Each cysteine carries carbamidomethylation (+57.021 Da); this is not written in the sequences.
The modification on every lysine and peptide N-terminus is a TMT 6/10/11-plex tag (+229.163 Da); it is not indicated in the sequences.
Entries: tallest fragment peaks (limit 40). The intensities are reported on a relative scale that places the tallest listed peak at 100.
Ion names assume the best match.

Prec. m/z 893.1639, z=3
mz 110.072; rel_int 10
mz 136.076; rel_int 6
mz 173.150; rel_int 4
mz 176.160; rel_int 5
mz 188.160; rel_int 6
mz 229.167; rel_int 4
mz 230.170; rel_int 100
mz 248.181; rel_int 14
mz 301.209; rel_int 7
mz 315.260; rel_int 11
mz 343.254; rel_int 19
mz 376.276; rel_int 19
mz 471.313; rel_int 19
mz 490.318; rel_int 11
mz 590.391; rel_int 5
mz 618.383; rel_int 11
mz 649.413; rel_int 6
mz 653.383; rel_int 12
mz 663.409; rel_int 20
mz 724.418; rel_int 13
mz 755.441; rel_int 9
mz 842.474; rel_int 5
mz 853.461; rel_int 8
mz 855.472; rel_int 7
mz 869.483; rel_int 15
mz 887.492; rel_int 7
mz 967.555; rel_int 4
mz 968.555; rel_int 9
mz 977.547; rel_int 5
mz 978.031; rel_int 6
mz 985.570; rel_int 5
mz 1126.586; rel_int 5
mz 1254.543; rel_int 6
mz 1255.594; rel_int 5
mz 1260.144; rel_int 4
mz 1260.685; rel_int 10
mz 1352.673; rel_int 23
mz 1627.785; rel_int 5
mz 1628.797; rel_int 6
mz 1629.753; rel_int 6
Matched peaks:
376.276  y1+
490.318  y2+
653.383  y3+
724.418  y4+
853.461  y5+
1126.586  y7+
1352.673  y9+
855.472  y10++
343.254  b1+
471.313  b2+
618.383  b3+
755.441  b4+
869.483  b5+
968.555  b6+
663.409  b7++
315.260  a1+
590.391  a3+
887.492  parent-NH3+++
110.072  imm. H
136.076  imm. Y
230.170  tag ion
Suggested sequence: LQFHNVKPECLEAYNK
How sure: near certain, 99%
Elemental formula: C113[13C]12H196N27[15N]3O32S | Monoisotopic mass: 2676.4666 Da | Precursor mass error: +1.2 ppm | Explained intensity: 75% | Bonds covered: 13 of 15 | Protein: Protein NipSnap homolog 2 (NIPSNAP2, O75323)

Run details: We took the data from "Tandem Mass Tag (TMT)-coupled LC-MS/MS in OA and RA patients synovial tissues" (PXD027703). Source organism: Homo sapiens. Conditions of this sample: run type: fraction series; material: synovial tissue; mixed groups: rheumatoid arthritis pools and osteoarthritis pools; extract: high pH reversed-phase peptide fraction. Digestion protease: trypsin. MS instrument: Q Exactive | fragmentation: HCD.